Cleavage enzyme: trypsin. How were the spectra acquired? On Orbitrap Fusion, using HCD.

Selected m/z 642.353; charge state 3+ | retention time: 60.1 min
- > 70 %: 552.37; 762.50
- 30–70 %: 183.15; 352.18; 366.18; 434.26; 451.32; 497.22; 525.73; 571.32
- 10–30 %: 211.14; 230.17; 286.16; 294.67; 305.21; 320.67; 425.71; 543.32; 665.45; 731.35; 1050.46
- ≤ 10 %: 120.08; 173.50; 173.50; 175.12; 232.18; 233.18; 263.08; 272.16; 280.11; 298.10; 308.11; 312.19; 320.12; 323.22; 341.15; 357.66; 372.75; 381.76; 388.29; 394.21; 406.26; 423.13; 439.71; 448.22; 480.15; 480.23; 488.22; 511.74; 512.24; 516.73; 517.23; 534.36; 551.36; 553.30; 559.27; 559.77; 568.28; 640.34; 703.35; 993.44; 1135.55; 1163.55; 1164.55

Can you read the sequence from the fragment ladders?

Precursor (3+) at m/z 642.353: neutral mass 1924.037 Da.

Stepping through the y ions from the C-terminus, beginning from water plus a proton (19.018):
y1 451.32: +432.30 = K(+304.21)
y2 552.37: +101.05 = T
y3 665.45: +113.08 = L/I
y4 762.50: +97.05 = P
Beyond the last y ion, up to the whole peptide (MH+): 1162.54 = a stretch that the mass alone does not identify

Start at 1.007 (a proton) and follow the b series from the N-terminus:
b1 434.26: +433.25 = E with the terminal +304.21
b2 571.32: +137.06 = H
b3 731.35: +160.03 = C(+57.02)
b5 993.44: +262.09 = a gap that may be D + F, or M + M (this step gives no order)
b6 1050.46: +57.02 = G
b7 1163.55: +113.09 = L/I

Together the steps give [TMTpro]-EHC[Carbamidomethyl][262.09]GLPLTK[TMTpro], with each open stretch written as its mass. L stands for leucine or isoleucine, which have the same mass.

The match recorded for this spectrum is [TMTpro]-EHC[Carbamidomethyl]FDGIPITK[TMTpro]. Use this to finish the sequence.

262.09 = FD (calculated 262.095)
Total: 1924.037 Da calculated, 1924.037 Da from the precursor.

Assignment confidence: very strong
Interpreted peaks:
120.08 → immonium F
183.15 → int(IP-CO)
211.14 → int(IP)
280.11 → int(C[Carbamidomethyl]F-CO)
286.16 → b_2²⁺
298.10 → int(HC[Carbamidomethyl])
305.21 → tag ion
308.11 → int(C[Carbamidomethyl]F)
312.19 → int(PIT)
320.12 → int(FDG)
366.18 → b_3²⁺
372.75 → y_4-H2O²⁺
381.76 → y_4²⁺
406.26 → a_1
423.13 → int(C[Carbamidomethyl]FD)
434.26 → b_1
439.71 → b_4²⁺
451.32 → y_1
480.15 → int(C[Carbamidomethyl]FDG)
488.22 → b_5-H2O²⁺
497.22 → b_5²⁺
516.73 → b_6-H2O²⁺
517.23 → b_6-H2O²⁺ isotope
525.73 → b_6²⁺
534.36 → y_2-H2O
543.32 → a_2
552.37 → y_2
553.30 → b_2-H2O
571.32 → b_2
665.45 → y_3
703.35 → a_3
731.35 → b_3
762.50 → y_4
993.44 → b_5
1050.46 → b_6
1135.55 → a_7
1163.55 → b_7
1164.55 → b_7 isotope